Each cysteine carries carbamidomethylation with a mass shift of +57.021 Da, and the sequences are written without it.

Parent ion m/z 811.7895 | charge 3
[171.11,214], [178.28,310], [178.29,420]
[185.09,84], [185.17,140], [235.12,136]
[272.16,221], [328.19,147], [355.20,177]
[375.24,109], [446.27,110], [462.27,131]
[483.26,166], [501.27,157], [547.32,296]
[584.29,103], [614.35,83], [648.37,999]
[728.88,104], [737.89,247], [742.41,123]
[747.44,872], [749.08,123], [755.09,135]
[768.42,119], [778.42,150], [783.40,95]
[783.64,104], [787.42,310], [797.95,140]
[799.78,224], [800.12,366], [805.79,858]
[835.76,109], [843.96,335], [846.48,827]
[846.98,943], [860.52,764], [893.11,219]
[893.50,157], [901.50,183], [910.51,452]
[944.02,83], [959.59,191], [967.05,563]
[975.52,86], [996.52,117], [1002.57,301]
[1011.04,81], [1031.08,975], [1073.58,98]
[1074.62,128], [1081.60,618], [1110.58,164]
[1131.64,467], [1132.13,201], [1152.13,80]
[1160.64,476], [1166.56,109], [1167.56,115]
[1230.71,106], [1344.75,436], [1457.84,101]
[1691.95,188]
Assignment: IGTTGAIQPHINVGDVLVTTASVR(+14.02) (prob. 0.85); or other (prob. 0.15)
Mods: methylation on R24
Calculated mass: 2432.3387 Da
Explained intensity: 82%
Bond coverage: 22 of 23
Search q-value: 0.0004
Measured neutral mass: 2432.347 Da
Fragment matches:
| m/z | ion |
|---|---|
| 171.11 | b2 |
| 235.12 | int. PH |
| 272.16 | b3 |
| 328.19 | int. DVL |
| 355.20 | b4-H2O |
| 375.24 | y3 |
| 446.27 | y4 |
| 483.26 | b6-H2O |
| 501.27 | b6 |
| 547.32 | y5 |
| 614.35 | b7 |
| 648.37 | y6 |
| 728.88 | b15-H2O²⁺ |
| 737.89 | b15²⁺ |
| 742.41 | b8 |
| 747.44 | y7 |
| 755.09 | y22³⁺ |
| 778.42 | b16-H2O²⁺ |
| 787.42 | b16²⁺ |
| 797.95 | y15²⁺ |
| 805.79 | precursor-H2O³⁺ |
| 843.96 | b17²⁺ |
| 846.48 | y16²⁺ |
| 846.98 | y16²⁺ 13C |
| 860.52 | y8 |
| 893.50 | b18²⁺ |
| 901.50 | y17-H2O²⁺ |
| 910.51 | y17²⁺ |
| 944.02 | b19²⁺ |
| 959.59 | y9 |
| 967.05 | y18²⁺ |
| 1002.57 | y19²⁺ |
| 1031.08 | y20²⁺ |
| 1073.58 | b22²⁺ |
| 1074.62 | y10 |
| 1081.60 | y21²⁺ |
| 1131.64 | y11 |
| 1132.13 | y22²⁺ |
| 1152.13 | y23-NH3²⁺ |
| 1160.64 | y23²⁺ |
| 1230.71 | y12 |
| 1344.75 | y13 |
| 1457.84 | y14 |
| 1691.95 | y16 |

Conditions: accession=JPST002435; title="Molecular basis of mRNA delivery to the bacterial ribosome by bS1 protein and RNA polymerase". Sample source (organism): Escherichia coli. Experimental condition: fraction: peptide SEC fraction 7. Protein digestion was performed with trypsin. The mass spectrometer used was Orbitrap Fusion Lumos, with HCD as the fragmentation method.